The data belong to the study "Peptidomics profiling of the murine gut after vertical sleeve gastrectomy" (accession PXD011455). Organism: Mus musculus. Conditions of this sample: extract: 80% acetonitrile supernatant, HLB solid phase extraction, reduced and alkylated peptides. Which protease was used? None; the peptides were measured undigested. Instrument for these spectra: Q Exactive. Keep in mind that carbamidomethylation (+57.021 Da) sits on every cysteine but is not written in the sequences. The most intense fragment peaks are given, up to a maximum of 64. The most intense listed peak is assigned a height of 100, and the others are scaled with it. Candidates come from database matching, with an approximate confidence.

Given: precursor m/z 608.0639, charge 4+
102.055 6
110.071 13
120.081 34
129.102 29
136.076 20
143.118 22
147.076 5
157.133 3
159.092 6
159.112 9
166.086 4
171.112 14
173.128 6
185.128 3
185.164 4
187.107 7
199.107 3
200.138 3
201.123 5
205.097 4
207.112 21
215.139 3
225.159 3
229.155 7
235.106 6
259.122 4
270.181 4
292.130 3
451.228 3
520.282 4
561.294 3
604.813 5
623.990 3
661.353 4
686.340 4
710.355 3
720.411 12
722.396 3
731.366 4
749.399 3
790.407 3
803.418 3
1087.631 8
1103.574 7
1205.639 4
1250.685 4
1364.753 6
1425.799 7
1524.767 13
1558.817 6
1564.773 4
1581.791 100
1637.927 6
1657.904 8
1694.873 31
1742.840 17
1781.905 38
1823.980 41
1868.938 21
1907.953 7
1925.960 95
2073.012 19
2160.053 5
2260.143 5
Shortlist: {"GIVSFGSSLGCNYPRKPSVFTR": "99%"}
Modifications: only the fixed ones | Monoisotopic mass: 2428.2321 Da | Error: -2.3 ppm | Backbone bonds with an ion: 12 of 21 | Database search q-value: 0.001 | Protein: Chymotrypsin-like elastase family member 2A (Cela2a, P05208) | Position in protein: 235-256 | Organism: Mus musculus
Ions assigned:
| m/z | ion |
|---|---|
| 1581.79 | y13 |
| 1925.96 | y17 |
| 1781.91 | y15 |
| 120.08 | imm F |
| 1694.87 | y14 |
| 143.12 | a2 |
| 1868.94 | y16 |
| 207.11 | internal SF-CO |
| 136.08 | imm Y |
| 2073.01 | y18 |
| 171.11 | b2 |
| 1524.77 | y12 |
| 159.11 | internal VS-CO |
| 1087.63 | y9 |
| 187.11 | internal VS |
| 1907.95 | b18 |
| 235.11 | internal SF |
| 173.13 | internal SL-CO |
| 2160.05 | y19 |
| 201.12 | internal SL |
| 1564.77 | y13-NH3 |
| 270.18 | b3 |
| 205.10 | internal FG |
| 1250.69 | y10 |
| 292.13 | internal SFG |